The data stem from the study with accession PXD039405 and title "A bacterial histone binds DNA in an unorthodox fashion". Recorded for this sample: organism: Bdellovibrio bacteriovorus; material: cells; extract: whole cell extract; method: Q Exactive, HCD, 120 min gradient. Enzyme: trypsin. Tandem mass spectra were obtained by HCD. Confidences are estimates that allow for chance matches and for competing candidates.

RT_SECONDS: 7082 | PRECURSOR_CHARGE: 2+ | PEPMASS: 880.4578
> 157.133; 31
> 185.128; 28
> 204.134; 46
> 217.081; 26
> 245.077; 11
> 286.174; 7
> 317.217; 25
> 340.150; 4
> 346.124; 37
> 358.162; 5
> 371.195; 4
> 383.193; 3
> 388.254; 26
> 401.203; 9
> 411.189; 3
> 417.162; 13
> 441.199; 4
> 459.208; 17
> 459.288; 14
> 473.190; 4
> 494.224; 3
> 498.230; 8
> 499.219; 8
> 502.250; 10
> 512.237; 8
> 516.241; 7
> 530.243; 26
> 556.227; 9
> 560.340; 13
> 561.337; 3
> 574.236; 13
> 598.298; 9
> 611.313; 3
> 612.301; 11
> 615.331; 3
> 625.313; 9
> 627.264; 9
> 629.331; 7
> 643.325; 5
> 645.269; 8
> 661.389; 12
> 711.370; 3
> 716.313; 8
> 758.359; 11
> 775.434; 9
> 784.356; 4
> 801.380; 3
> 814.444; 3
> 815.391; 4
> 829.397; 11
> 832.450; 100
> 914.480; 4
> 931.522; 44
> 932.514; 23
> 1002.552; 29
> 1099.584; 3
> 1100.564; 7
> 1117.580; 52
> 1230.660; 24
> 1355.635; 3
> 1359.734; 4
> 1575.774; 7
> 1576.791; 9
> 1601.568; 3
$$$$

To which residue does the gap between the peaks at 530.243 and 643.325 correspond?
The spacing comes out at 113.082. That corresponds to leucine or isoleucine (L/I), residue mass 113.084.

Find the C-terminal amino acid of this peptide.
Lysine, i.e. K.

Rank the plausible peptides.
AITDELDAVGNTTAAIGK
Match probability: 99%

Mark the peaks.
204.134 y2, 317.217 y3, 388.254 y4, 459.288 y5, 560.340 y6, 661.389 y7, 775.434 y8, 832.450 y9, 931.522 y10, 1002.552 y11, 1117.580 y12, 1230.660 y13, 1359.734 y14, 1575.774 y16, 185.128 b2, 286.174 b3, 401.203 b4, 530.243 b5, 643.325 b6, 758.359 b7, 829.397 b8, 814.444 y9-H2O, 914.480 y10-NH3, 1099.584 y12-H2O, 1100.564 y12-NH3, 383.193 b4-H2O, 512.237 b5-H2O, 625.313 b6-H2O, 1355.635 b14-NH3, 157.133 a2, 502.250 a5, 615.331 a6, 217.081 TD internal, 245.077 DE internal, 340.150 DEL-H2O internal, 346.124 TDE internal, 358.162 DEL internal, 459.208 ITDE internal, 473.190 DELD internal